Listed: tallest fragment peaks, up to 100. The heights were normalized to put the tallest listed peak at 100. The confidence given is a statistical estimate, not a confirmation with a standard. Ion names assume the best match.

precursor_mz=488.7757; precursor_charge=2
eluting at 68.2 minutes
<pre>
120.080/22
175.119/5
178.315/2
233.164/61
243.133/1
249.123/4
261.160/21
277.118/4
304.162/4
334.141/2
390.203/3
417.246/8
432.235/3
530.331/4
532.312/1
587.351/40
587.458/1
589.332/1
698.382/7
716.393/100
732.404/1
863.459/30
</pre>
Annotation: 175.119 -> y1 +R | 304.162 -> y2 +E | 417.246 -> y3 +L | 530.331 -> y4 +L | 587.351 -> y5 +G | 716.393 -> y6 +E | 863.459 -> y7 +F | 432.235 -> y7++ | 261.160 -> b2 +LF | 390.203 -> b3 +E | 698.382 -> y6-H2O | 233.164 -> a2 | 243.133 -> int(LE) | 249.123 -> int(FE-CO) | 277.118 -> int(FE) | 334.141 -> int(FEG) | 120.080 -> imm(F)
First choice: LFEGLLER
Match probability: 0.99
Formula: C45H73N11O13 | Theoretical neutral mass: 975.5389 Da | Mass error: -2.1 ppm | Share of listed intensity explained: 98% | Cleavages seen: 7 of 7

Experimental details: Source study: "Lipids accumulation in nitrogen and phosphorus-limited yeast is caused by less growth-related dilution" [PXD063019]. The study's record names Yarrowia lipolytica and Rhodotorula toruloides. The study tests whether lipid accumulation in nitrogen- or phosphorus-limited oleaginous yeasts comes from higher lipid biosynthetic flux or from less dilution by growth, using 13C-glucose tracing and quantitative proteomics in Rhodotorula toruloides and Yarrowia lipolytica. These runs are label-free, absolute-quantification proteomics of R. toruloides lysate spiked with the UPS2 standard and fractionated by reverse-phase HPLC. Experimental condition: strain: IFO0880; material: cells; method: label-free data-dependent acquisition, Orbitrap Fusion Lumos. The protease here was trypsin. Precursor fragmentation: HCD.